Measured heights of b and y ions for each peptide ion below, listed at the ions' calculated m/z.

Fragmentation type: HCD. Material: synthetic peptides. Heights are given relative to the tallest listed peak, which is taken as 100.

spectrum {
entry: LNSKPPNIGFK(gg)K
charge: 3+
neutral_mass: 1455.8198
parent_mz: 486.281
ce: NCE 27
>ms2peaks
> 147.113 6 y1
> 228.134 24 b2
> 268.663 2 y3++
> 297.174 3 y4++
> 315.166 2 b3
> 353.716 2 y5++
> 389.251 9 y2
> 459.264 3 y7++
> 461.261 3 b9++
> 507.790 94 y8++
> 536.319 15 y3
> 540.314 3 b5
> 571.838 15 y9++
> 593.341 52 y4
> 615.354 63 y10++
> 655.864 6 b11++
> 672.375 100 y11++
> 706.425 10 y5
> 751.410 15 b7
> 820.468 4 y6
> 917.520 11 y7
> 1014.573 66 y8
}

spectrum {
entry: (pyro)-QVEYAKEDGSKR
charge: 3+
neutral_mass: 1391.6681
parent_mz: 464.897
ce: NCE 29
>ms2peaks
> 175.119 12 y1
> 195.627 3 y3++
> 211.108 25 b2
> 224.137 35 y4++
> 281.651 24 y5++
> 303.214 3 y2
> 340.150 20 b3
> 346.172 5 y6++
> 390.246 5 y3
> 410.220 49 y7++
> 445.738 92 y8++
> 447.267 26 y4
> 503.214 11 b4
> 527.270 100 y9++
> 562.294 40 y5
> 591.791 56 y10++
> 641.325 2 y11++
> 691.337 35 y6
> 819.432 6 y7
> 831.388 5 b7
> 890.469 3 y8
> 946.415 7 b8
}

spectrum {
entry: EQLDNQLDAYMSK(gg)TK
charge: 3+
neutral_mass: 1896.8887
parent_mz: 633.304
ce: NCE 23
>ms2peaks
> 147.113 31 y1
> 248.160 15 y2
> 258.108 18 b2
> 289.169 5 y4++
> 354.689 8 y5++
> 371.193 5 b3
> 436.221 30 y6++
> 471.739 11 y7++
> 490.298 13 y3
> 529.253 18 y8++
> 577.330 69 y4
> 585.795 20 y9++
> 649.824 16 y10++
> 706.846 34 y11++
> 708.371 88 y5
> 728.321 31 b6
> 764.359 100 y12++
> 820.901 94 y13++
> 841.405 17 b7
> 871.434 41 y6
> 942.471 25 y7
> 956.432 13 b8
> 1027.469 18 b9
> 1057.498 46 y8
> 1170.582 9 y9
> 1190.532 6 b10
}

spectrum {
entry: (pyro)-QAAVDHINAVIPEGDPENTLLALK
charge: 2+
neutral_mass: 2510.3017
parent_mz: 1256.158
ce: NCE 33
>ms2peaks
> 147.113 9 y1
> 183.076 3 b2
> 260.197 12 y2
> 331.234 16 y3
> 353.182 4 b4
> 444.318 16 y4
> 468.209 4 b5
> 557.402 7 y5
> 605.268 100 b6
> 650.343 8 y12++
> 658.450 5 y6
> 718.352 53 b7
> 772.493 5 y7
> 832.395 40 b8
> 901.535 2 y8
> 903.432 69 b9
> 977.961 3 b19++
> 998.588 56 y9
> 1002.500 91 b10
> 1115.584 96 b11
> 1170.636 8 y11
> 1212.637 12 b12
> 1299.679 3 y12
> 1341.680 5 b13
> 1396.732 64 y13
> 1509.816 14 y14
> 1513.728 16 b15
> 1608.884 6 y15
> 1679.921 3 y16
> 1793.964 4 y17
}

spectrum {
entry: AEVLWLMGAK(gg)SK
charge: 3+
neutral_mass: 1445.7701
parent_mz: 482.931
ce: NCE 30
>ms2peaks
> 147.113 3 y1
> 201.087 32 b2
> 234.145 8 y2
> 274.164 4 y4++
> 302.674 3 y5++
> 368.195 6 y6++
> 413.239 18 b4
> 424.737 1 y7++
> 476.283 17 y3
> 517.776 4 y8++
> 547.320 16 y4
> 574.318 2 y9++
> 599.319 20 b5
> 604.341 100 y5
> 712.403 11 b6
> 735.382 65 y6
> 848.466 21 y7
> 1034.545 9 y8
}